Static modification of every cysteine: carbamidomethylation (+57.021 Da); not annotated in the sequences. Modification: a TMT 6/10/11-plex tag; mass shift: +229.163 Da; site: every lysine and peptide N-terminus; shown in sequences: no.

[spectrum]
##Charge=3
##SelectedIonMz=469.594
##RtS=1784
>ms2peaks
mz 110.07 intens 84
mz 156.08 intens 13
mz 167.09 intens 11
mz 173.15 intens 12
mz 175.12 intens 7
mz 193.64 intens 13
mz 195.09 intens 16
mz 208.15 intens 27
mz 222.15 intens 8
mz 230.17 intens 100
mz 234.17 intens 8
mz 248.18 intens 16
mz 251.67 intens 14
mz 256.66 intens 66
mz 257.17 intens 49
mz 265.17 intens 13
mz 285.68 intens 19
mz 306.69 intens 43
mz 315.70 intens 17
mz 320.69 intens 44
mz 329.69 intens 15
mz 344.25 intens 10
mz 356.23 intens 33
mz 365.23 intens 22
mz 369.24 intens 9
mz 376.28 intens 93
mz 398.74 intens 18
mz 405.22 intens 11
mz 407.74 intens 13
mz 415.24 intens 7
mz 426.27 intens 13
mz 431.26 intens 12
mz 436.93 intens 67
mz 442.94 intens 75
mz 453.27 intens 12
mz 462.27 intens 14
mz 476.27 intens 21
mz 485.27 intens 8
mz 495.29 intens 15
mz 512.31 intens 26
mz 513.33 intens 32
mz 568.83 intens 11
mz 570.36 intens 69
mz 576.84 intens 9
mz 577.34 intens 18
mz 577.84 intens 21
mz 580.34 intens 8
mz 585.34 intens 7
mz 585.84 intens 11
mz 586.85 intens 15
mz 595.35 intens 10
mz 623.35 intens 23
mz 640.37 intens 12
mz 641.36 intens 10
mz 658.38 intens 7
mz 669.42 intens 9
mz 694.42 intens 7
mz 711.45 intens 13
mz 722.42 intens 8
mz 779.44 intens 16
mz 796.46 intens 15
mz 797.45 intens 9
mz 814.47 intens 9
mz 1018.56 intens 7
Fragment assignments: 376.28 [y1] | 513.33 [y2] | 257.17 [y2 2+] | 570.36 [y3] | 285.68 [y3 2+] | 669.42 [y4] | 193.64 [b1 2+] | 222.15 [b2 2+] | 426.27 [b2-NH3] | 512.31 [b3-H3PO4] | 256.66 [b3-H3PO4 2+] | 640.37 [b4-H3PO4] | 320.69 [b4-H3PO4 2+] | 796.46 [b6-H3PO4] | 398.74 [b6-H3PO4 2+] | 436.93 [precursor-H3PO4 3+] | 167.09 [int. GH-CO] | 195.09 [int. GH] | 110.07 [imm(H)] | 230.17 [intact tag]
Putative peptide: RGS[+79.9663]QVGHK
Confidence in the match: 0.99
Calculated mass: 1405.7597 Da
Intensity explained: 53%
Bond coverage: 6 of 7
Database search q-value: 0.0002
Taxon: Homo sapiens
Neutral mass: 1405.760 Da
Stretches of unproven order: S3-Q4

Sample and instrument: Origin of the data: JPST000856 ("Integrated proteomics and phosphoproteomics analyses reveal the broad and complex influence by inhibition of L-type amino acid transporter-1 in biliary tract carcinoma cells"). Sampled organism(s): Homo sapiens. Sample conditions: strain: HuCCT1; material: biliary tract cancer cells; extract: IMAC phosphopeptide enrichment. The digesting enzyme was trypsin. Note that the instrument was Q Exactive.